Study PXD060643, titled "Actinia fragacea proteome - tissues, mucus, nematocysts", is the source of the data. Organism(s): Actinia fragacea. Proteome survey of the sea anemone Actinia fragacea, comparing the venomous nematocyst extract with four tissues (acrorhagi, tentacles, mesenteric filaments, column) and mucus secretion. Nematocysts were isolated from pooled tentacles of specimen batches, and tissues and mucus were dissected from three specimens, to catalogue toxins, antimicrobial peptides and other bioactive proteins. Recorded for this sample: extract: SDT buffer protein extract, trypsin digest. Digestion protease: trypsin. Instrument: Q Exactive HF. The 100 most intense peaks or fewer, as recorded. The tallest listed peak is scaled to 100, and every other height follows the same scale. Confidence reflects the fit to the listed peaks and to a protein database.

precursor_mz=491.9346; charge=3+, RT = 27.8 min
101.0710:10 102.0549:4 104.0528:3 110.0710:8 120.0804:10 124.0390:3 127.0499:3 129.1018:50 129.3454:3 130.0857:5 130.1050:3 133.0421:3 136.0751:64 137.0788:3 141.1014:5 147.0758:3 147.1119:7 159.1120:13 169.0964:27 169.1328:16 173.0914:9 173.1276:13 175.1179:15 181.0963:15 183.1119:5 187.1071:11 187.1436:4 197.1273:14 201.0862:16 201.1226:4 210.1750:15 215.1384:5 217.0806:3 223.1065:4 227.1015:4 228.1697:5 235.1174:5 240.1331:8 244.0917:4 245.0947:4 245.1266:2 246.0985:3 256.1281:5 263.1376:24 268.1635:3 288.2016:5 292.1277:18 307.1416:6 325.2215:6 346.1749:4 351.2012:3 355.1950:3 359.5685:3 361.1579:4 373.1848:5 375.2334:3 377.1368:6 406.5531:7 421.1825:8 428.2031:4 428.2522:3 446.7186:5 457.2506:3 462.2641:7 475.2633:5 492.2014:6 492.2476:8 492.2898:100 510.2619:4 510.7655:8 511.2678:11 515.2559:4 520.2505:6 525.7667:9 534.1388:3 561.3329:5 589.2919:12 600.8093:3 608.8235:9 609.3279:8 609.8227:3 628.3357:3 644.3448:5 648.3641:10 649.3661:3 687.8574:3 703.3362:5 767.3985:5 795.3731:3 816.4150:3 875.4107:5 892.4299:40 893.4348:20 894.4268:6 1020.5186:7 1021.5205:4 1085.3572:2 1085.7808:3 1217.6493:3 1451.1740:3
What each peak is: 147.1119 y1 +K; 307.1416 y2 +C(cam); 421.1825 y3 +N; 520.2505 y4 +V; 795.3731 y6 +FQ; 892.4299 y7 +P; 446.7186 y7^2; 1020.5186 y8 +K; 510.7655 y8^2; 608.8235 y10^2 +PV; 644.3448 y11^2 +A; 687.8574 y12^2 +S; 187.1071 b2 +VS; 355.1950 b4 +AP; 129.1018 y1-H2O; 130.0857 y1-NH3; 875.4107 y7-NH3; 169.0964 b2-H2O; 240.1331 b3-H2O; 159.1120 a2; 256.1281 SAP internal; 268.1635 APV internal; 325.2215 PVK internal; 373.1848 PFQ internal; 101.0710 imm Q; 120.0804 imm F; 133.0421 imm C(cam); 130.1050 y1-H2O iso1; 609.3279 y10^2 iso1; 893.4348 y7 iso1; 1021.5205 y8 iso1
Shortlist: {"VSAPVKPFQVNC(cam)K": 0.99}
Modified residues: carbamidomethylation on C12 | Elemental formula: C66H108N18O18S | Precursor mass error: +0.7 ppm | Explained intensity: 35% | Cleavages seen: 11 of 12 | Stretches of unproven order: F8-Q9